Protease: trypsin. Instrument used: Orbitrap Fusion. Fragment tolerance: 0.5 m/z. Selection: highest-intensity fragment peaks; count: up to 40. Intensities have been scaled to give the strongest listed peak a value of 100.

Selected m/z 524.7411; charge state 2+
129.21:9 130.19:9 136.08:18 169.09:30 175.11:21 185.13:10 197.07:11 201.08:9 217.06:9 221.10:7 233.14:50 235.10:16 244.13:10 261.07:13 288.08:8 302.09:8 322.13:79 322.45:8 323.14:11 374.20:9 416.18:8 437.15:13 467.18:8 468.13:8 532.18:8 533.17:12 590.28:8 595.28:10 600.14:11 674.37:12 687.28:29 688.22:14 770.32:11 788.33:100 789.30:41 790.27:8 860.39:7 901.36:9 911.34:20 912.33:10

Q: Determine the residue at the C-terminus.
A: Arginine, written R.

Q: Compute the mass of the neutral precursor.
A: The expression (m/z − 1.00728) × 2 evaluates to 1047.468 Da.

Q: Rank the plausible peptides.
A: M[Oxidation]LTSYDFR, firm

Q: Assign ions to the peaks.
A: 175.11 y1, 322.13 y2, 437.15 y3, 600.14 y4, 687.28 y5, 788.33 y6, 901.36 y7, 261.07 b2, 770.32 y6-H2O, 233.14 a2, 136.08 immonium Y, 688.22 y5 iso1, 789.30 y6 iso1

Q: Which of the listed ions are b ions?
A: b2.

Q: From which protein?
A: Redoxin (Tery_0234, Q119V2), residues 1 to 8.

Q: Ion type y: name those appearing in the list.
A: y1, y2, y3, y4, y5, y6 and y7.